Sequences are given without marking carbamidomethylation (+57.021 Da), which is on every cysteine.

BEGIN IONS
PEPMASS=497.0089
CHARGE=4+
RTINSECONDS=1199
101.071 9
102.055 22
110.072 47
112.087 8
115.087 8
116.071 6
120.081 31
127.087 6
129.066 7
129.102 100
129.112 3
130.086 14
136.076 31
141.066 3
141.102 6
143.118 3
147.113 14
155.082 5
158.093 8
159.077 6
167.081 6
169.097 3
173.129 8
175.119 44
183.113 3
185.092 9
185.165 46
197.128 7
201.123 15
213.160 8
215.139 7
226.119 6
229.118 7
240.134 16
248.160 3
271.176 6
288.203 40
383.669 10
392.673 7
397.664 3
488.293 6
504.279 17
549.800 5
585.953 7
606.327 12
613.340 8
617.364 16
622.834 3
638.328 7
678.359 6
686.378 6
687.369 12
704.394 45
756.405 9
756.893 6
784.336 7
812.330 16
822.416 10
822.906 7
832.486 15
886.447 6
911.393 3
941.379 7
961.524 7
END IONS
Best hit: LVEMEREHEKSLSEIR
Conf.: 99%
Modified residues: none | Precursor error: +0.9 ppm | Share of listed intensity explained: 49% | Backbone bonds with an ion: 11 of 15 | Protein match: Uveal autoantigen with coiled-coil domains and ankyrin repeats (UACA, Q9BZF9) | Location: 650-665 | Protein's organism: Homo sapiens | Neutral mass: 1984.006 Da | Residues the ladder does not order: L1-V2, E5-E7, S13-E14
Annotation: 175.119 = y1, 288.203 = y2, 504.279 = y4, 617.364 = y5, 704.394 = y6, 832.486 = y7, 961.524 = y8, 549.800 = y9^2, 756.893 = y12^2, 822.416 = y13^2, 213.160 = b2, 158.093 = y1-17, 271.176 = y2-17, 686.378 = y6-18, 687.369 = y6-17, 185.165 = a2, 173.129 = int(SL-28), 183.113 = int(SL-18), 201.123 = int(SL), 229.118 = int(VE), 102.055 = immonium E, 110.072 = immonium H, 112.087 = immonium R-17, 129.112 = immonium R

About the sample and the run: The sample originates from Homo sapiens. Sample details: material: primary fibroblasts; treatment: untreated control; extract: nuclear protein fraction; method: LC-MS/MS Q Exactive, data-dependent, label-free. Enzyme used for proteolysis: trypsin. The technique used to fragment the peptides was HCD.